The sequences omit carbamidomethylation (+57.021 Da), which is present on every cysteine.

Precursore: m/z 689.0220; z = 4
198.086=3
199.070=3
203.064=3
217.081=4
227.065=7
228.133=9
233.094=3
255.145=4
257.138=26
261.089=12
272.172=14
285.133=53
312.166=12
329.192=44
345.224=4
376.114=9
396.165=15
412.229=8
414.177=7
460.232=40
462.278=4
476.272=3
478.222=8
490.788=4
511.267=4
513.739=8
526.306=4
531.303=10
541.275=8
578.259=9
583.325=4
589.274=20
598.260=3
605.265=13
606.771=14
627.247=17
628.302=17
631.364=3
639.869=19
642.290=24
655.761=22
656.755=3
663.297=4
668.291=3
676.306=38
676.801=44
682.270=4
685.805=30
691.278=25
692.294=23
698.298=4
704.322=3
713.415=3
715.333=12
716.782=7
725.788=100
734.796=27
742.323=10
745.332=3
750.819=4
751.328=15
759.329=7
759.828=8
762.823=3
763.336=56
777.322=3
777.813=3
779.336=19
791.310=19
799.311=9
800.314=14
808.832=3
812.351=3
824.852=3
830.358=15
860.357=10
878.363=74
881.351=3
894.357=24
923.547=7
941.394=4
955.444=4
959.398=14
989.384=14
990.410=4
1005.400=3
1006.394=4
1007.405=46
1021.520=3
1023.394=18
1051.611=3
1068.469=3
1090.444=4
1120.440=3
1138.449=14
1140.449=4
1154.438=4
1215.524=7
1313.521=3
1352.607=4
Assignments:
272.172 y2
329.192 y3
460.232 y4
589.274 y5
676.306 y6
763.336 y7
878.363 y8
1007.405 y9
1154.438 y10
894.357 y17^2+
285.133 b2
414.177 b3
627.247 b11^2+
655.761 b12^2+
691.278 b13^2+
734.796 b14^2+
800.314 b15^2+
255.145 y2-NH3
312.166 y3-NH3
745.332 y7-H2O
989.384 y9-H2O
1090.444 y10-CH4SO
396.165 b3-H2O
955.444 b9-H3PO4
478.222 b9-H3PO4^2+
513.739 b10-H3PO4^2+
578.259 b11-H3PO4^2+
606.771 b12-H3PO4^2+
642.290 b13-H3PO4^2+
682.270 b13-H2O^2+
685.805 b14-H3PO4^2+
725.788 b14-H2O^2+
751.328 b15-H3PO4^2+
791.310 b15-H2O^2+
824.852 b16-H3PO4^2+
257.138 a2
199.070 int(SE-H2O)
203.064 int(DS)
217.081 int(SE)
233.094 int(EM-CO)
261.089 int(EM)
Top candidate: HFES[Phospho]TGRASAEGASMM[Oxidation]EDSSEMGPR
Certainty: 45%
Alternative assignments: HFESTGRAS[Phospho]AEGASMM[Oxidation]EDSSEMGPR 30%; HFES[Phospho]TGRASAEGASM[Oxidation]MEDSSEMGPR 15%; HFEST[Phospho]GRASAEGASMM[Oxidation]EDSSEMGPR 10%
Observed mass: 2752.059 Da

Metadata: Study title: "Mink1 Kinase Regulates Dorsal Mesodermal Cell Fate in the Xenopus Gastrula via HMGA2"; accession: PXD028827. Sample organism: Xenopus tropicalis. Conditions of this sample: material: whole embryo lysate, soluble fraction; genotype: wild type; treatment: uninjected control; time: stage 11.5. Data were collected on LTQ Orbitrap Elite.